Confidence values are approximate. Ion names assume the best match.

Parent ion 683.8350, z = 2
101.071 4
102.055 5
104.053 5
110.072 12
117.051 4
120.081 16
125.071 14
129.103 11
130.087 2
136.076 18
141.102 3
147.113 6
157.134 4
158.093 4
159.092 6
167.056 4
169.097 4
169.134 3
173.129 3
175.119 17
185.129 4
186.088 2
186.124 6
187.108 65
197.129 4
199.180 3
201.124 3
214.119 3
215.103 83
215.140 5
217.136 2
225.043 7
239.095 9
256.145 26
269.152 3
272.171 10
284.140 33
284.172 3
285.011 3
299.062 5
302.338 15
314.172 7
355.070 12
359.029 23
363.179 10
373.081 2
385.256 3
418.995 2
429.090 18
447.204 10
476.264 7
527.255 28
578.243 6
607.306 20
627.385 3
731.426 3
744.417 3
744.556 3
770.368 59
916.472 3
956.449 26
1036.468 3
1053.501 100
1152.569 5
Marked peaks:
104.053,Imm-M
136.076,Imm-Y
158.093,y1-NH3
159.092,Imm-W
169.134,internal VP-CO
175.119,y1
187.108,a2
197.129,internal VP
215.103,b2
256.145,internal PW-CO
284.140,internal PW
314.172,b3
363.179,y3
447.204,internal PWY
476.264,y4
527.255,y8++
578.243,internal PWYM
607.306,y5
770.368,y6
956.449,y7
1036.468,y8-NH3
1053.501,y8
1152.569,y9
Best candidate: DVVPWYMIGMR
P(correct): 0.99
Calculated monoisotopic mass: 1365.6573 Da
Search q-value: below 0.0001
Protein: 4-alpha-glucanotransferase/ amylo-alpha-1/6-glucosidase (QR46_0161, A0A132P0Q4)
Species: Giardia duodenalis
Order taken from the database: D1-V2, G9-M10

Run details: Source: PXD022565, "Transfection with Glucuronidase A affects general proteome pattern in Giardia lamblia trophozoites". The sample comes from Giardia duodenalis assemblage B. Conditions of this sample: strain: WBC6; material: trophozoites; genotype: wild type (untransfected); medium: modified TYI-S-33. Cleavage enzyme: trypsin. How were the spectra acquired? On Q Exactive HF, using HCD.